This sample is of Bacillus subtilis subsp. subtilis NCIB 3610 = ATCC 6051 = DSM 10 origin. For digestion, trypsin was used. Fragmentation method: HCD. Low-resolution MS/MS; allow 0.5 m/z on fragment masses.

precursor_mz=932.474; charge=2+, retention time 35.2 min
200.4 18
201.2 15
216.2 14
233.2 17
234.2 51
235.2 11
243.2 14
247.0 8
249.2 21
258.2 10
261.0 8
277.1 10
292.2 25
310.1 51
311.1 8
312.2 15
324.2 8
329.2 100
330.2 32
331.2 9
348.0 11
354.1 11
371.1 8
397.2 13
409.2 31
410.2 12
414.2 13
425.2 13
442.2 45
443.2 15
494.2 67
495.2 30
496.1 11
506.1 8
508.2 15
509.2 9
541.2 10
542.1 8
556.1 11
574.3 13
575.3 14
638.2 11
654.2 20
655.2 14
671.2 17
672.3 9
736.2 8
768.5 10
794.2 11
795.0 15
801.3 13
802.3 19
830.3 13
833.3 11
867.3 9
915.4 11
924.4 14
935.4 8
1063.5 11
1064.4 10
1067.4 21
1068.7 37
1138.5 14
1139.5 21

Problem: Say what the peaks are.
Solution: 249.2 [a2], 277.1 [b2], 310.1 [y2], 409.2 [y3], 506.1 [b4], 508.2 [y4], 654.2 [y5-NH3], 671.2 [y5], 672.3 [y5 M+1], 736.2 [b6], 1063.5 [b9-NH3]

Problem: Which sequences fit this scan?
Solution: IYKTDDENTLYVVYK 99%

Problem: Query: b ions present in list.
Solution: b2, b4 and b6.

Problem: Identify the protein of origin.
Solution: Phosphoribosylaminoimidazole-succinocarboxamide synthase (purC, P12046), residues 17 to 31.